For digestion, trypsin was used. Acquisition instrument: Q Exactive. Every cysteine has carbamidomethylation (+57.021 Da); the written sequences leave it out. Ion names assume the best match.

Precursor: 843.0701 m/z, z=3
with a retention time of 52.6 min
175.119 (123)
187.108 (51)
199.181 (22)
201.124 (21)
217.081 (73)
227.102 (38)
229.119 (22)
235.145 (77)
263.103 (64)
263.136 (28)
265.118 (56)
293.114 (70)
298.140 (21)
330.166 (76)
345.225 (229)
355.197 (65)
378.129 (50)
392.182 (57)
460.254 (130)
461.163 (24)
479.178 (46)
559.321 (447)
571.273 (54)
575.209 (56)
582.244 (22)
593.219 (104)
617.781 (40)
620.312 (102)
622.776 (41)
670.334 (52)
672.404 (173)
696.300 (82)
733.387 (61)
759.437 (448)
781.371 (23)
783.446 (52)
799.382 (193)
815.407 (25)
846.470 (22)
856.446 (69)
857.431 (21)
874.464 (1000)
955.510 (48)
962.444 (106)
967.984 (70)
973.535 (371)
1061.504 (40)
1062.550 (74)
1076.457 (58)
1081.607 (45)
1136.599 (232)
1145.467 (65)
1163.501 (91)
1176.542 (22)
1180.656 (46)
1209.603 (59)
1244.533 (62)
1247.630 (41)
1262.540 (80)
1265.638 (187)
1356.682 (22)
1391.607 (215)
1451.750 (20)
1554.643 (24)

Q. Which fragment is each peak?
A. y8 (874.464), y7 (759.437), y5 (559.321), y9 (973.535), y10 (1136.599), y3 (345.225), b12 (1391.607), y11 (1265.638), y6 (672.404), y4 (460.254), y1 (175.119), b5 (593.219), b10 (1163.501), b12^2 (696.300), b11 (1262.540), internal-DT (217.081), internal-EY (293.114), y17^2 (967.984), y8-18 (856.446), b10-18 (1145.467), internal-PEK (355.197), b2 (263.103), b11-18 (1244.533), b9 (1076.457), internal-VEY (392.182), internal-EY-28 (265.118), b5-18 (575.209), internal-PEKES (571.273), internal-SV (187.108), b3 (378.129), y9-18 (955.510), b4 (479.178), b11-18^2 (622.776), y11-18 (1247.630), internal-PE (227.102), b13 (1554.643), b4-18 (461.163), b10^2 (582.244), internal-VE (229.119), y8-17 (857.431), internal-SI (201.124), y13 (1451.750)

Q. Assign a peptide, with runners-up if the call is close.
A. {"FDDTNPEKESVEYVDSIVDAVR": "99%"}

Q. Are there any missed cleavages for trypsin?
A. No cut occurred after K8, so the count is 1.

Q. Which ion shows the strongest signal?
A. The ion y8 gives the peak at m/z 874.464; it corresponds to the last 8 residues (DSIVDAVR), charge 1+.